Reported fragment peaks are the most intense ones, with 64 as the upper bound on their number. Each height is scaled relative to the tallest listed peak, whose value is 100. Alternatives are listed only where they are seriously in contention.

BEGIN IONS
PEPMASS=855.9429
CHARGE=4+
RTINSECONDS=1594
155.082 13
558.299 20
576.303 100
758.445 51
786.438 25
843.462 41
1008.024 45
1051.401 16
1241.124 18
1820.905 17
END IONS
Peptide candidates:
1. (tmt)-GMTGPIGPP(ox)GP(ox)AGAP(ox)GDK(tmt)GESGAQGLVGPTGAR (prob. 25%)
2. (tmt)-GMTGPIGP(ox)P(ox)GPAGAP(ox)GDK(tmt)GESGAQGLVGPTGAR (prob. 15%)
Measured neutral mass: 3419.742 Da
Peak identities under the best match:
ion	m/z
int(GP)	155.082
y6	558.299
b4	576.303
a6	758.445
b6	786.438
b7	843.462
y25++	1241.124

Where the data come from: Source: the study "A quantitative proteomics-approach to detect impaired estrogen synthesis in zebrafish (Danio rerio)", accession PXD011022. The biological source of the sample is Danio rerio. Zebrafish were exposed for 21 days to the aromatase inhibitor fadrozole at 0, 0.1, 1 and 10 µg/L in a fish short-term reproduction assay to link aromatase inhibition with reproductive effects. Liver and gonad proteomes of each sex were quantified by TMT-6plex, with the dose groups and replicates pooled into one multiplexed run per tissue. The sample: material: liver; time: 21 days exposure. The protease here was trypsin. Instrument used: Q Exactive.